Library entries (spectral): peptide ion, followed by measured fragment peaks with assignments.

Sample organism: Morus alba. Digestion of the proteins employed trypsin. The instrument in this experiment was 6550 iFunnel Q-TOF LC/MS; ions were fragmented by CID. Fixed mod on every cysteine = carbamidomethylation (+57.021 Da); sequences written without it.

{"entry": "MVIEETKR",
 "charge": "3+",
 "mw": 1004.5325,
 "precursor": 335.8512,
 "peaks": [[56.05, 310], [61.01, 23], [62.69, 10], [72.08, 127, "V immonium"], [74.06, 51, "T immonium"], [86.10, 98, "L/I immonium"], [104.05, 576, "M immonium"], [112.08, 21], [129.10, 35], [145.02, 60], [158.10, 20], [171.12, 34], [173.12, 16], [175.12, 84, "y1"], [185.16, 353, "int VI-CO"], [202.63, 277, "y3^2"], [203.05, 136], [203.12, 474, "a2"], [204.12, 63], [205.12, 67], [213.16, 196, "int VI"], [214.16, 23], [215.13, 90], [231.11, 113, "b2"], [232.17, 10], [233.07, 39], [240.14, 110], [243.18, 62], [249.98, 33], [266.16, 45], [268.13, 33], [295.02, 122], [301.16, 38], [306.18, 58], [307.61, 15], [317.17, 47], [317.23, 22], [319.85, 201], [320.21, 19], [321.64, 130], [322.68, 20, "y5-H2O^2"], [323.55, 12], [331.67, 63, "y5^2"], [344.19, 12, "b3"], [346.22, 45], [368.22, 25], [374.88, 21], [377.22, 67], [385.75, 34], [386.22, 10], [387.58, 25], [388.10, 11], [388.22, 1000, "y6^2"], [388.30, 12], [388.44, 15], [388.52, 33], [389.39, 30], [403.25, 48], [404.26, 23, "y3"], [404.30, 28], [420.21, 29], [431.93, 17], [437.75, 954, "y7^2"], [438.19, 109], [438.25, 221], [438.89, 23], [446.73, 98], [464.76, 71], [466.76, 10], [533.29, 92, "y4"], [540.29, 53], [586.35, 12], [589.31, 45], [602.27, 62], [602.29, 14, "b5"], [608.64, 27], [662.34, 140, "y5"], [668.33, 16], [775.43, 31, "y6"], [800.79, 25], [833.59, 39], [917.24, 21], [1054.40, 16], [1389.60, 15]]}
Chance of being right: 99%

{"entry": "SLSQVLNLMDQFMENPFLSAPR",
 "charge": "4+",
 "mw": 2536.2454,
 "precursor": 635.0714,
 "peaks": [[56.05, 93], [70.07, 1000, "P immonium"], [84.04, 95, "E-H2O immonium"], [85.10, 57], [86.10, 867, "L/I immonium"], [87.06, 206, "N immonium"], [101.07, 88, "Q immonium"], [102.06, 55, "E immonium"], [104.05, 740, "M immonium"], [120.08, 211, "F immonium"], [136.04, 58], [147.07, 57], [156.07, 92], [173.13, 286, "a2"], [198.96, 93], [201.12, 175, "b2"], [209.06, 112], [213.16, 128, "int VL"], [216.09, 73], [217.14, 70], [227.08, 79], [228.14, 99], [232.14, 76], [233.09, 68], [244.09, 244, "int DQ"], [245.13, 83, "int PF"], [247.08, 248], [255.14, 102, "y2-NH3"], [258.11, 126], [261.15, 96], [262.09, 71], [272.17, 210, "y2"], [282.18, 68], [300.17, 70], [318.86, 63], [339.16, 101], [341.22, 112, "int QVL"], [343.21, 122, "y3"], [345.19, 53], [375.13, 133, "int MDQ"], [379.89, 80], [391.16, 146, "int DQF"], [394.22, 170, "y7^2"], [398.20, 106, "b4-H2O"], [410.24, 66], [416.21, 166, "b4"], [422.90, 127], [428.74, 53], [430.24, 737, "y4"], [431.24, 79], [447.22, 58], [451.24, 69], [452.25, 64], [459.74, 113], [474.22, 137], [479.27, 168], [497.28, 58, "b5-H2O"], [498.25, 102, "b5-NH3"], [506.56, 57], [514.28, 105], [515.28, 264, "b5"], [522.19, 90], [543.32, 436, "y5"], [550.20, 68], [561.91, 57], [566.75, 67], [572.77, 86, "y10-NH3^2"], [581.30, 97, "y10^2"], [589.03, 61], [594.27, 117], [610.36, 145, "b6-H2O"], [627.34, 138], [628.37, 72, "b6"], [655.30, 85], [655.37, 125], [670.32, 53], [673.35, 71], [674.98, 92], [680.36, 81], [714.27, 66], [724.30, 93], [724.39, 64, "b7-H2O"], [742.40, 206, "b7"], [747.27, 65], [750.81, 52], [774.03, 82], [783.26, 68], [787.44, 137, "y7"], [819.38, 150], [838.46, 54, "b8-NH3"], [845.39, 54], [855.49, 188, "b8"], [867.41, 52], [867.93, 61], [870.50, 78], [903.45, 69], [916.02, 72], [1031.52, 105], [1176.57, 89], [1230.60, 100]]}
Chance of being right: 99%

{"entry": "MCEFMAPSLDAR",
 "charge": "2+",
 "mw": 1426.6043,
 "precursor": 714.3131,
 "peaks": [[84.04, 86, "E-H2O immonium"], [86.10, 84, "L/I immonium"], [130.07, 143], [149.07, 250], [157.05, 103], [172.08, 150], [175.13, 198], [226.08, 189], [227.05, 101], [244.09, 138], [246.16, 400, "y2"], [255.13, 110], [264.08, 82, "a2"], [283.26, 296], [285.16, 207], [286.18, 87], [292.08, 547, "b2"], [293.09, 83], [298.19, 106], [310.08, 100], [313.19, 118], [329.67, 431, "y6^2"], [330.11, 308], [347.23, 97], [350.14, 72], [390.14, 70], [390.66, 110], [421.12, 622, "b3"], [429.28, 67], [437.15, 204, "int CEF"], [438.16, 121], [447.14, 99], [455.33, 117], [461.19, 104], [475.30, 242], [477.18, 78], [477.78, 258], [492.16, 103], [520.24, 92], [522.66, 149], [541.30, 152], [542.19, 133], [551.51, 207], [552.16, 160], [555.27, 80], [564.22, 104], [568.19, 407, "b4"], [569.27, 244], [574.29, 70], [587.31, 115], [592.81, 342], [622.28, 112], [623.20, 136], [624.31, 115], [639.34, 216], [640.29, 93, "y11-NH3^2"], [640.65, 173], [648.79, 191, "y11^2"], [658.35, 1000, "y6"], [660.28, 333], [670.64, 196], [675.70, 107], [676.64, 107], [691.81, 96], [694.76, 87], [696.19, 264], [696.24, 85], [697.27, 179], [699.28, 102], [700.06, 103], [705.81, 276], [708.31, 82], [708.72, 128], [729.38, 414, "y7"], [730.37, 149], [731.28, 104], [744.38, 80], [747.06, 76], [770.26, 209, "b6"], [771.25, 96], [773.88, 121], [779.87, 210], [818.36, 101], [829.10, 185], [848.10, 159], [860.43, 440, "y8"], [874.37, 137], [877.59, 68], [879.95, 88], [884.41, 158], [901.36, 95], [913.41, 117], [932.40, 87], [958.50, 68], [1007.48, 264, "y9"], [1034.94, 133], [1136.53, 366, "y10"], [1185.60, 106], [1210.49, 80], [1297.58, 142]]}
Chance of being right: 99%

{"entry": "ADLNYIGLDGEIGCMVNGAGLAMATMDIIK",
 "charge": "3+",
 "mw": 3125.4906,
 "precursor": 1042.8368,
 "peaks": [[84.08, 185], [86.10, 1000, "L/I immonium"], [88.07, 137], [101.07, 161], [104.05, 221, "M immonium"], [120.08, 201], [124.12, 121], [127.09, 122], [133.04, 242, "C(cam) immonium"], [147.11, 181, "y1"], [159.09, 227], [215.10, 255], [215.14, 201], [243.11, 146, "int NGA"], [297.12, 128], [301.14, 165], [314.20, 129], [328.13, 227], [351.17, 198], [359.12, 213], [373.28, 272, "y3"], [403.13, 175], [448.21, 165, "int NYIG"], [487.26, 249], [488.31, 173, "y4"], [532.24, 150], [550.25, 144], [559.25, 125, "b5-H2O"], [570.32, 126], [577.25, 282, "b5"], [629.37, 122], [662.35, 131], [677.32, 170], [680.36, 144], [690.34, 292, "b6"], [703.36, 124, "y14^2"], [720.40, 260, "y6"], [732.35, 208], [739.62, 137], [787.35, 131], [791.43, 242, "y7"], [803.35, 186], [812.08, 165], [813.35, 128], [843.41, 138, "b8-NH3"], [857.10, 124], [860.45, 273, "b8"], [861.47, 221], [867.89, 121], [888.33, 130], [888.44, 266], [889.21, 121], [916.40, 150], [920.34, 187], [923.47, 127], [931.21, 140], [947.41, 189], [959.53, 126], [960.44, 131], [974.79, 168], [975.46, 146, "b9"], [993.51, 402, "y9"], [1008.10, 120], [1010.95, 131], [1011.47, 149], [1011.55, 290], [1014.33, 230], [1028.48, 155], [1028.77, 190], [1032.44, 127], [1035.52, 196], [1040.18, 171], [1040.36, 255], [1049.55, 188], [1050.52, 143], [1074.85, 137], [1075.96, 124], [1084.97, 191], [1106.59, 238, "y10"], [1113.10, 138], [1131.88, 142], [1163.62, 207, "y11"], [1184.53, 148], [1194.25, 232], [1233.11, 141], [1237.29, 124], [1254.01, 124], [1261.68, 254], [1271.27, 207], [1274.28, 316], [1274.64, 132, "b12"], [1275.62, 132, "y25^2"], [1279.83, 255], [1291.66, 143, "y13"], [1314.62, 148, "b13-NH3"], [1317.75, 180], [1340.39, 171], [1405.70, 316, "y14"], [1459.64, 197], [1464.37, 152]]}
Chance of being right: 99%

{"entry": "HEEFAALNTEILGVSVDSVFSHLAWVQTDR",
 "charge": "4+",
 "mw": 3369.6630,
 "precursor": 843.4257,
 "peaks": [[56.05, 86], [72.08, 156, "V immonium"], [74.06, 46], [86.10, 1000, "L/I immonium"], [136.08, 49], [147.07, 47], [167.08, 40], [168.07, 41], [169.09, 44], [172.07, 57], [175.12, 112, "y1"], [227.17, 60], [231.09, 164], [284.20, 43, "int ILG"], [322.18, 54], [328.12, 58], [345.16, 73], [432.24, 48], [434.20, 84], [456.71, 74, "b8^2"], [457.21, 96], [459.22, 108], [493.73, 106], [498.23, 161, "b9-H2O^2"], [507.24, 185, "b9^2"], [507.73, 140], [519.25, 68, "y4"], [519.30, 39], [534.31, 59], [543.22, 52, "b4"], [543.31, 43], [562.76, 210, "b10-H2O^2"], [563.25, 250, "b10-NH3^2"], [571.76, 223, "b10^2"], [586.27, 102], [587.29, 57, "y15^3"], [610.29, 54], [614.25, 47, "b5"], [618.32, 65, "y5"], [619.79, 79, "b11-NH3^2"], [628.30, 115, "b11^2"], [628.79, 139, "b11^2 isotope"], [629.32, 57], [631.29, 43], [643.68, 62], [645.32, 42], [656.80, 44], [684.84, 66, "b12^2"], [685.29, 257, "b6"], [694.33, 39], [713.35, 164, "b13^2"], [739.57, 78], [770.59, 41], [773.40, 78, "y13^2"], [789.39, 74], [792.39, 51], [798.38, 198, "b7"], [817.38, 39], [830.91, 63, "y14^2"], [831.91, 108], [832.17, 99], [834.65, 100], [834.93, 82], [839.16, 145, "precursor-NH3^4"], [853.11, 47], [869.27, 61], [880.44, 174, "y15^2"], [881.46, 45], [887.46, 49], [893.63, 42], [912.43, 105, "b8"], [923.87, 48], [923.96, 284, "y16^2"], [924.94, 50], [973.50, 59, "y17^2"], [973.99, 94], [988.52, 50, "y8"], [995.44, 53, "b9-H2O"], [1002.00, 505, "y18^2"], [1003.07, 40], [1003.92, 63], [1004.72, 71], [1017.48, 91], [1047.53, 52], [1058.55, 297, "y19^2"], [1059.53, 94], [1099.48, 44], [1115.07, 70, "y20^2"], [1115.59, 46], [1124.49, 41, "b10-H2O"], [1126.58, 38], [1142.50, 225, "b10"], [1179.62, 60, "y21^2"], [1180.10, 89], [1213.61, 77], [1216.65, 44], [1255.60, 41, "b11"], [1312.71, 41], [1359.70, 38, "y11"], [1360.68, 69]]}
Chance of being right: 99%